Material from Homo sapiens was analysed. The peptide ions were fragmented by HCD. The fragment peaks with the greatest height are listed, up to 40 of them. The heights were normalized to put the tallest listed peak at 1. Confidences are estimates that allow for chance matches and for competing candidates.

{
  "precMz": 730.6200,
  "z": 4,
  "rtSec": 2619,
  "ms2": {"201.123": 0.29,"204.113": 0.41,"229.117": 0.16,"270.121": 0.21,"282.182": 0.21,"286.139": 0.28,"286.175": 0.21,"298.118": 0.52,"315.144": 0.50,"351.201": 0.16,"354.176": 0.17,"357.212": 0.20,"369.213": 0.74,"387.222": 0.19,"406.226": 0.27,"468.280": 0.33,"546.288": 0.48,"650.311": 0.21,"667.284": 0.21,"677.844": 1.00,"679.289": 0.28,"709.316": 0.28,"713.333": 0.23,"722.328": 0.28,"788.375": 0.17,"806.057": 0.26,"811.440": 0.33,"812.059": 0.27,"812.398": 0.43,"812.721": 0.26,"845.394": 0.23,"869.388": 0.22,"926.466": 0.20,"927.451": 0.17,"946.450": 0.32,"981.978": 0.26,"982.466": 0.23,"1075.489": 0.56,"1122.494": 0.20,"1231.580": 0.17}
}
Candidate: SVVTVPSSSLGTQTYIC[Carbamidomethyl]NVN[Deamidated]HKPSNTK (good, 85%)
Modified residues: carbamidomethylation on C17 and deamidation on N20
Elemental formula: C124H203N35O44S
Matched intensity: 34%
Backbone bonds with an ion: 9 of 26
Observed mass: 2918.451 Da
Order not fixed by the main ion series: S1-V3, P6-L10, G11-T14, Y15-I16, C17-V19, H21-K22, P23-K27
Fragment matches: 286.175 (b3+), 369.213 (b4-H2O+), 387.222 (b4+), 406.226 (y7++), 468.280 (b5-H2O+), 546.288 (y5+), 650.311 (y11++), 788.375 (y13++), 811.440 (y7+), 812.059 (y22+++), 812.398 (y22+++ M+1), 926.466 (y8+), 981.978 (y17++)